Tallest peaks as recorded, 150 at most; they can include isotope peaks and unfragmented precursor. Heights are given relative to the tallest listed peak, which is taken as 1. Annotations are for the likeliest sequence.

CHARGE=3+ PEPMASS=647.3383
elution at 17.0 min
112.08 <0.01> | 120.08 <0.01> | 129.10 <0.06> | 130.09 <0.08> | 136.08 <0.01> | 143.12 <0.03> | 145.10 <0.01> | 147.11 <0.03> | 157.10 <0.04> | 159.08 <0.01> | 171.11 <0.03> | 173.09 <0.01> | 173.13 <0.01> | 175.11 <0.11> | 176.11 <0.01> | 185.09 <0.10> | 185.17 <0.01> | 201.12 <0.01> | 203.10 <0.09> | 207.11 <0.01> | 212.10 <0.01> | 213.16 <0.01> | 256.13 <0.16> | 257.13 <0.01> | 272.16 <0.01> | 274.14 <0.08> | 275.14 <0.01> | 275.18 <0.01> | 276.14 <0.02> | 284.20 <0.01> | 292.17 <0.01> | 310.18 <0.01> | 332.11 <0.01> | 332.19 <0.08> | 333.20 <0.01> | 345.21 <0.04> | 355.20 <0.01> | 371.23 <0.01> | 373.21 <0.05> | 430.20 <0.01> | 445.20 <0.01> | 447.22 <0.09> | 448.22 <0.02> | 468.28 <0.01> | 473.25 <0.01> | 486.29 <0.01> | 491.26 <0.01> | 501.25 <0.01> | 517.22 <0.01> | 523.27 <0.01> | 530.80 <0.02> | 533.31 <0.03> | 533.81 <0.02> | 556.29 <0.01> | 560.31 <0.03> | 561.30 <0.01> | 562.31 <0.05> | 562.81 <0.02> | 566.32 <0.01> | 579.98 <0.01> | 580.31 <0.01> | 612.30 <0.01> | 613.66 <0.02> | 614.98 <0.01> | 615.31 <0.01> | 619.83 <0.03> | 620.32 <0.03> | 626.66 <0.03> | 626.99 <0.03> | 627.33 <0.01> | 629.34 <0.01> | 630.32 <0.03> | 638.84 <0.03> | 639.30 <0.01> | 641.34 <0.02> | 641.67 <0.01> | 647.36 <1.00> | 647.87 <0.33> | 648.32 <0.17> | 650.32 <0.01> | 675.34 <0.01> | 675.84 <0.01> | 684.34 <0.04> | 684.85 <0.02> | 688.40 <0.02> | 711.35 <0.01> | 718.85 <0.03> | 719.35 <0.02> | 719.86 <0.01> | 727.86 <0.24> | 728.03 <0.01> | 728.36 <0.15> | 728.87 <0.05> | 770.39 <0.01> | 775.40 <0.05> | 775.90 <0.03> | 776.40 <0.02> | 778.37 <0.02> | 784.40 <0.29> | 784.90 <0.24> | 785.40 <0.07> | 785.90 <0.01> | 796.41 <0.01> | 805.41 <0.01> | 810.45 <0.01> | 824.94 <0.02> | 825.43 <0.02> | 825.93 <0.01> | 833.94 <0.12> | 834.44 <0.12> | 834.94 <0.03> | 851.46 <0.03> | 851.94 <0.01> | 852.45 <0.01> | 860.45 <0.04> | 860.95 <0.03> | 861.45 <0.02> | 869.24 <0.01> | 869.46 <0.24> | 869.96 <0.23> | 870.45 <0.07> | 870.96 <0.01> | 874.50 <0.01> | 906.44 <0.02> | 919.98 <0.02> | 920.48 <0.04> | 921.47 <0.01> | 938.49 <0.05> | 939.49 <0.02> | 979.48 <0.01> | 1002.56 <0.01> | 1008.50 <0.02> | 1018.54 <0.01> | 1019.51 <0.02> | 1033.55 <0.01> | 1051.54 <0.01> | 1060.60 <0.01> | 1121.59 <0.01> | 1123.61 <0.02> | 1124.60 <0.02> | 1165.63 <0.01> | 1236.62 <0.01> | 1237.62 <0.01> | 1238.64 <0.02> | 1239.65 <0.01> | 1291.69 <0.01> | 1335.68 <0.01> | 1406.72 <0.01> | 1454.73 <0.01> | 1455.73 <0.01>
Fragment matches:
147.11 y1
275.18 y2
332.19 y3
447.22 y4
560.31 y5
688.40 y6
851.46 y7
938.49 y8
1123.61 y10
562.31 y10++
1238.64 y11
619.83 y11++
684.34 y12++
727.86 y13++
784.40 y14++
833.94 y15++
556.29 y15+++
869.46 y16++
579.98 y16+++
919.98 y17++
613.66 y17+++
203.10 b2
274.14 b3
373.21 b4
486.29 b5
129.10 y1-H2O
130.09 y1-NH3
430.20 y4-NH3
675.34 y12-H2O++
718.85 y13-H2O++
775.40 y14-H2O++
824.94 y15-H2O++
825.43 y15-NH3++
860.45 y16-H2O++
185.09 b2-H2O
256.13 b3-H2O
355.20 b4-H2O
468.28 b5-H2O
175.11 a2
345.21 a4
641.34 p-H2O+++
143.12 int(AV-CO)
145.10 int(TA-CO)
171.11 int(AV)
173.09 int(TA)
173.13 int(LS-CO)
185.17 int(VL-CO)
201.12 int(LS)
213.16 int(VL)
272.16 int(TAV)
284.20 int(AVL)
292.17 int(YK)
371.23 int(AVLS)
136.08 imm Y
176.11 a2 isotope
257.13 b3-H2O isotope
275.14 b3 isotope
333.20 y3 isotope
448.22 y4 isotope
562.81 y10++ isotope
580.31 y16+++ isotope
620.32 y11++ isotope
641.67 p-H2O+++ isotope
675.84 y12-H2O++ isotope
684.85 y12++ isotope
719.35 y13-H2O++ isotope
719.86 y13-H2O++ 2nd isotope
728.36 y13++ isotope
728.87 y13++ 2nd isotope
775.90 y14-H2O++ isotope
776.40 y14-H2O++ 2nd isotope
784.90 y14++ isotope
785.40 y14++ 2nd isotope
785.90 y14++ 3rd isotope
825.93 y15-NH3++ isotope
834.44 y15++ isotope
834.94 y15++ 2nd isotope
860.95 y16-H2O++ isotope
861.45 y16-H2O++ 2nd isotope
869.96 y16++ isotope
870.45 y16++ 2nd isotope
939.49 y8 isotope
1124.60 y10 isotope
1239.65 y11 isotope
Assignment: TTAVLSEDGKSYKIN[Deamidated]GQK
Probability correct: 99%
Other possibilities: -
Molecular formula: C83H138N22O31; Cleavages seen: 16 of 17; Protein match: Butyryl-CoA dehydrogenase (Celly_2543, F0RIL6); Protein's organism: Cellulophaga lytica

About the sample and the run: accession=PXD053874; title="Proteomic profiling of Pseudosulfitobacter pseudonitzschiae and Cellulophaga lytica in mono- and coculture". Species in the dataset: Cellulophaga lytica and Pseudosulfitobacter pseudonitzschiae. Experimental condition: material: cells from agar colonies; medium: RMAR agar (1.2% agar). The digest was prepared with trypsin. Instrument used: Orbitrap Exploris 480. Fragmentation used: HCD.